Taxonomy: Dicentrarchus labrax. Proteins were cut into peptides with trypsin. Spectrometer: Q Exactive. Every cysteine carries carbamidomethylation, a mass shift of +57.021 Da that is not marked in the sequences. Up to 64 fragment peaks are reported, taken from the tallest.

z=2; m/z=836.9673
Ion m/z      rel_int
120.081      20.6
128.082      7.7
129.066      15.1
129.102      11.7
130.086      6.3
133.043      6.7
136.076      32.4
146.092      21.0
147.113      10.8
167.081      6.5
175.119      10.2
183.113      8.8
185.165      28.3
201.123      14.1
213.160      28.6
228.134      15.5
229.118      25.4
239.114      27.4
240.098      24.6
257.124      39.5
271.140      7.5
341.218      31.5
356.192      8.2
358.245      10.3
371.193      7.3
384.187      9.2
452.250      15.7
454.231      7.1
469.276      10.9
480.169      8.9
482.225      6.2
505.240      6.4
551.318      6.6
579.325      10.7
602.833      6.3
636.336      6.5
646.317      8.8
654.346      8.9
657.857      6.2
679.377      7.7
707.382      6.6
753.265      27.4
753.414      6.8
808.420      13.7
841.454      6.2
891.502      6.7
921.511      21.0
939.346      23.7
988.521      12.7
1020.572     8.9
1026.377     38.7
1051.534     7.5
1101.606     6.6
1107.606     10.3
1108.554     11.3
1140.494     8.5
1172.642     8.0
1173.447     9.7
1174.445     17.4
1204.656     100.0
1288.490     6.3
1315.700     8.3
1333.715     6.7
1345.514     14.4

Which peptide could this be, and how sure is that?
#1 IVQQPSVLEQVFSAK [confident]

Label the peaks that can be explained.
120.08 imm(F), 129.10 y1-H2O, 130.09 y1-NH3, 147.11 y1, 185.17 a2, 201.12 y2-NH3, 213.16 b2, 341.22 b3, 356.19 VQQ internal, 371.19 LEQ internal, 452.25 y4, 469.28 b4, 551.32 y5, 602.83 y11++, 636.34 b6-NH3, 654.35 PSVLEQ internal, 657.86 y12-H2O++, 679.38 y6, 808.42 y7, 921.51 y8, 1020.57 y9, 1107.61 y10, 1204.66 y11, 1315.70 y12-NH3

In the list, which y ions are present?
y1, y4, y5, y6, y7, y8, y9, y10 and y11.

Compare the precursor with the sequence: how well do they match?
The error is +0.3 ppm relative to the theoretical m/z of 836.9671.